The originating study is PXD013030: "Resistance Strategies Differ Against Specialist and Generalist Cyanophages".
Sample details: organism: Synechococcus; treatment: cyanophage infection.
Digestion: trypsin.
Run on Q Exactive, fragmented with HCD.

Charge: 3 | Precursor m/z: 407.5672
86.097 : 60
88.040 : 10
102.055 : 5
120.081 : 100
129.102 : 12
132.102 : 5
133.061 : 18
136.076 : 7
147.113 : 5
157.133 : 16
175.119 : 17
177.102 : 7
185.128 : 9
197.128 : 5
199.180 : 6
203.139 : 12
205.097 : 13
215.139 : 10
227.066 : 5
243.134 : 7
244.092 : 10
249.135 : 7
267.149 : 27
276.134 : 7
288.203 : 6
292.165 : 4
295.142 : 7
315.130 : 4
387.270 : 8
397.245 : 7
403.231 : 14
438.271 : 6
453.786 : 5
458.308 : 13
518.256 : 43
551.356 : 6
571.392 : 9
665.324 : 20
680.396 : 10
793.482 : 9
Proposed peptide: DQALLELYKK
Certainty: high
Alternatives: none
Modifications: none
Chemical formula: C56H93N13O17
Calculated mass: 1219.6812 Da
Backbone bonds with an ion: 7 of 9
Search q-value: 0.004
Peptide ends: one end was not made by the enzyme
Peak annotations:
Imm-L/I	86.097
a1	88.040
Imm-E	102.055
y1-H2O	129.102
Imm-Y	136.076
y1	147.113
b2-NH3	227.066
b2	244.092
b3	315.130
y6²⁺	397.245
y3	438.271
y7²⁺	453.786
y4	551.356
y5	680.396
y6	793.482